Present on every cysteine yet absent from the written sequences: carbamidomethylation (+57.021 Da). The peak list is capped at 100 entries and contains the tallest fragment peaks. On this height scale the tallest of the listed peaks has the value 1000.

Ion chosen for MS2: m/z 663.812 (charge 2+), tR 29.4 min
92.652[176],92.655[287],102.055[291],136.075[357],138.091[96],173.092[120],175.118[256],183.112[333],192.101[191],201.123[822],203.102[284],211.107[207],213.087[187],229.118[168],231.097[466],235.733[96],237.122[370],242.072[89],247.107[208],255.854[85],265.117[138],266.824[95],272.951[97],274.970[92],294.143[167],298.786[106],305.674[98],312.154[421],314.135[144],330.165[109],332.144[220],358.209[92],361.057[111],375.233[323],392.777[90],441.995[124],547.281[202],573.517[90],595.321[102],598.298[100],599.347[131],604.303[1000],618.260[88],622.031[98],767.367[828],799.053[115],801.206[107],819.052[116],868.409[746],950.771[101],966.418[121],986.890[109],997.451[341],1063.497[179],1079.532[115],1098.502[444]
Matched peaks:
604.303 → y6
767.367 → y7
201.123 → a2
868.409 → y8
231.097 → internal TE
1098.502 → y10
312.154 → b3-H2O
237.122 → internal TY-CO
136.075 → imm Y
997.451 → y9
375.233 → y3
102.055 → a1
203.102 → internal TE-CO
175.118 → y1
332.144 → internal TET
247.107 → internal TY-H2O
211.107 → b2-H2O
547.281 → y5
213.087 → internal TE-H2O
229.118 → b2
294.143 → y6-NH3²⁺
314.135 → internal TET-H2O
265.117 → internal TY
330.165 → b3
358.209 → y3-NH3
Candidate: EVTETYGGDTVR
How sure: near certain, 99%
Modifications: none; Chemical formula: C55H87N15O23; Calculated monoisotopic mass: 1325.6099 Da; Cleavages seen: 8 of 11; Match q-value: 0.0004; Precursor neutral mass: 1325.609 Da; Cleavage: one end was not made by the enzyme

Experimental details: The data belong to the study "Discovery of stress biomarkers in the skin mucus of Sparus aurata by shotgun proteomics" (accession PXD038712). Taxon: Sparus aurata. Sample details: material: skin mucus; treatment: hypoxia. Proteolysis was carried out with trypsin. Instrument of acquisition: Q Exactive.